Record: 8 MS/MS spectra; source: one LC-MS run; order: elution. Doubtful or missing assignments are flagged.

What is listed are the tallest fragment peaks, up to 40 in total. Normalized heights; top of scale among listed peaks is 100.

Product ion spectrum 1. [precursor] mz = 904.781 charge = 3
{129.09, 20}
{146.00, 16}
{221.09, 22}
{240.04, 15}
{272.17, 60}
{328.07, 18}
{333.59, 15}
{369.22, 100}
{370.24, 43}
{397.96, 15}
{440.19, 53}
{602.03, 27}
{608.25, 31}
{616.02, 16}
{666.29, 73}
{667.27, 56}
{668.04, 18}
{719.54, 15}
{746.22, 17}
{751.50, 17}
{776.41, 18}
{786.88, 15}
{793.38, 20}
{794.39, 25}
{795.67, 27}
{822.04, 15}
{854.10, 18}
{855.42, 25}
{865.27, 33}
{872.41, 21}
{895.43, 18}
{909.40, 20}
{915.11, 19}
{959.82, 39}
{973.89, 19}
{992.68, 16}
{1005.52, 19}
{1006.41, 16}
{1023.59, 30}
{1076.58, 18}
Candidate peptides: unknown

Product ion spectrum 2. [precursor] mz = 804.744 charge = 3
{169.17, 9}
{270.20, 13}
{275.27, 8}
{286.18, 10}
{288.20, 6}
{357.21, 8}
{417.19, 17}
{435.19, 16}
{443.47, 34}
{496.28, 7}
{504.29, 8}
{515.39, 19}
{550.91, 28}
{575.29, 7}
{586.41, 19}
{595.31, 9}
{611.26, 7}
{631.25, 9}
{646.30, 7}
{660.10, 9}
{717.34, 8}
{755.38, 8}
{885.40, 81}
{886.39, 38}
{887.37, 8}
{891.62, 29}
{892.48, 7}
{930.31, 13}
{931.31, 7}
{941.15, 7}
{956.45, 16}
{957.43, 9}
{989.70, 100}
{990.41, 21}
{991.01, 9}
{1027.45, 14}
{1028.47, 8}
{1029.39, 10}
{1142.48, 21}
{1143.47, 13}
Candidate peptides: unassigned

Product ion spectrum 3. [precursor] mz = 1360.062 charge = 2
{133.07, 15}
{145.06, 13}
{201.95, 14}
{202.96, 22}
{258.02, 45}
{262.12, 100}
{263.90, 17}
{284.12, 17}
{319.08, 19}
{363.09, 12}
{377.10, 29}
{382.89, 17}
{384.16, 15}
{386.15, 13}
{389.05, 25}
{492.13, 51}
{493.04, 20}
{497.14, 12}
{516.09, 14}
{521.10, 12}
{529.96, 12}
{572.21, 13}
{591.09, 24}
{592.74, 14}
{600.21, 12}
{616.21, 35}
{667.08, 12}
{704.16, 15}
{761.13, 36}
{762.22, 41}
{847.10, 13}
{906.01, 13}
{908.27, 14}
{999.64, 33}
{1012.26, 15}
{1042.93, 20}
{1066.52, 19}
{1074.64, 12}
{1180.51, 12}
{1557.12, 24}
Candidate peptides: unassigned

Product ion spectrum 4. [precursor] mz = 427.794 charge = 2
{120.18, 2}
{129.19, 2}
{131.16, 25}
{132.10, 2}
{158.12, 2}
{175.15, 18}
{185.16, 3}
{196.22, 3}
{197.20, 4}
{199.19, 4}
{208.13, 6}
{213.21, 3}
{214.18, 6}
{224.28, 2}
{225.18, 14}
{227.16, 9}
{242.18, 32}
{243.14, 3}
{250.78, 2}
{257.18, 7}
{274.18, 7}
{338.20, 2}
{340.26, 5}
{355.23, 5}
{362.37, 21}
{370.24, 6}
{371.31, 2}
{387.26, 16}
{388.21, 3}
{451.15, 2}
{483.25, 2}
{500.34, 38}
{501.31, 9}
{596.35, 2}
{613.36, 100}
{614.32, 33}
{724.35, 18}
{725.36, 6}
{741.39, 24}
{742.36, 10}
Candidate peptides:
* IQIILVR, 95%
PTMs: none
Cleavages seen: 6 of 6
Residues the ladder does not order: none
Annotated peaks: 175.15 (y1); 274.18 (y2); 387.26 (y3); 500.34 (y4); 250.78 (y4++); 613.36 (y5); 741.39 (y6); 242.18 (b2); 355.23 (b3); 158.12 (y1-NH3); 257.18 (y2-NH3); 370.24 (y3-NH3); 225.18 (b2-NH3); 338.20 (b3-NH3); 214.18 (a2); 371.31 (y3-NH3 isotope); 388.21 (y3 isotope); 501.31 (y4 isotope); 614.32 (y5 isotope); 742.36 (y6 isotope)

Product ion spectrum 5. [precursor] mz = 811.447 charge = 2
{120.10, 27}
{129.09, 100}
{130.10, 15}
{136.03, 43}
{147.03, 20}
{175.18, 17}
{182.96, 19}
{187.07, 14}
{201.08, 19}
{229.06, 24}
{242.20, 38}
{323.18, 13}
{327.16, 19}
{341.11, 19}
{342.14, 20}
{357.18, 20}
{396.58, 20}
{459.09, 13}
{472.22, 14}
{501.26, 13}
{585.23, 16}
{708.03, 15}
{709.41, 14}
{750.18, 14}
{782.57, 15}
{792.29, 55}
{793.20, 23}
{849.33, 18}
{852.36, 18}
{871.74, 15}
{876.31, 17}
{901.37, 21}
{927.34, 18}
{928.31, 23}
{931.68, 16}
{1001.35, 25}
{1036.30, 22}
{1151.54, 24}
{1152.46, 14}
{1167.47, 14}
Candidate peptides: not identified

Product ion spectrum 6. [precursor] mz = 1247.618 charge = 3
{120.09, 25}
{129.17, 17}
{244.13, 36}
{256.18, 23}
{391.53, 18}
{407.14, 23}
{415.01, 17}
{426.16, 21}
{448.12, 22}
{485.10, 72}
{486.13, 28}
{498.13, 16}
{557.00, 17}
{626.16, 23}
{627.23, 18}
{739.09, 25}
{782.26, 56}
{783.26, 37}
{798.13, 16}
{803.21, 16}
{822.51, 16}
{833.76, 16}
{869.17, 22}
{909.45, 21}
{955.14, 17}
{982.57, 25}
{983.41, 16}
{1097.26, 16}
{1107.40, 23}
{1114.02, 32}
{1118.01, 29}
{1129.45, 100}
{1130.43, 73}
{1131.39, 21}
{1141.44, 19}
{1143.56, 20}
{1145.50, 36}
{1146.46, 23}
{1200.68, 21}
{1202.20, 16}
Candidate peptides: unidentified

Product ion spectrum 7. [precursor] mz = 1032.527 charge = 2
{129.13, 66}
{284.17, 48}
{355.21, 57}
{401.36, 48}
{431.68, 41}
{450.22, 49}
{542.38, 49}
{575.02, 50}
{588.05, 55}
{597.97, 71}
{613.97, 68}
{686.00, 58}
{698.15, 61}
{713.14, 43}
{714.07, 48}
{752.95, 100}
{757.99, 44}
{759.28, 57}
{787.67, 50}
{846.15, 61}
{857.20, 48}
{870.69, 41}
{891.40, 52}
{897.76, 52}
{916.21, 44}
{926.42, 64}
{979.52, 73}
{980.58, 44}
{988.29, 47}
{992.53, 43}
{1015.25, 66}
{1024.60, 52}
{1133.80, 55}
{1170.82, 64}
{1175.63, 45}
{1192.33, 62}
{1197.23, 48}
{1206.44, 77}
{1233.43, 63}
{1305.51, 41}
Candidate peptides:
* QSPPTPRSTPVGTPSPTSNR, 60%
* something unlisted, 40%
Annotated peaks: 1015.25 (y10); 916.21 (y9 or y18-H2O++)

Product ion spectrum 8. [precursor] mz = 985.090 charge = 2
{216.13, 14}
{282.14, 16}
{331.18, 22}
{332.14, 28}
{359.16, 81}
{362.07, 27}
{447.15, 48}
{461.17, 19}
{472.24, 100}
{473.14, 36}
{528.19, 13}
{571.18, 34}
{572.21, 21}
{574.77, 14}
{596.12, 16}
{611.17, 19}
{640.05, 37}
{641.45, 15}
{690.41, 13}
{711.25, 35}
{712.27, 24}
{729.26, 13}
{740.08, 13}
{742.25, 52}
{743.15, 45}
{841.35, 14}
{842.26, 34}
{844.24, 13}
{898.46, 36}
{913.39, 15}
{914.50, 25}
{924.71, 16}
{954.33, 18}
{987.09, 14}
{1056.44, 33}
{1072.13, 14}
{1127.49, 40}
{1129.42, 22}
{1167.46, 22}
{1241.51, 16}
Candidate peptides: unassigned

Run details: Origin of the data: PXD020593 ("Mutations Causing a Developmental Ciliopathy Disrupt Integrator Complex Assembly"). The study covers Drosophila melanogaster and Homo sapiens. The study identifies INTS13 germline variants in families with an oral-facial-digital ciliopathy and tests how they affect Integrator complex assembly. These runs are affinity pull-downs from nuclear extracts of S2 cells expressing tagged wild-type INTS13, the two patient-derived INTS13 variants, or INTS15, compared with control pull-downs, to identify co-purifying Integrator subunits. Nuclear extracts, anti-FLAG agarose immunoprecipitation, S-Trap digestion with trypsin; nanoLC-MS/MS on C18 PepMap column, Orbitrap Fusion, positive mode top-speed DDA with ion-trap CID MS/MS, label free. Sample conditions: strain: S2. Digestion protease: trypsin. The mass spectrometer was Orbitrap Fusion. The fragment scans are low resolution (about ±0.5 m/z).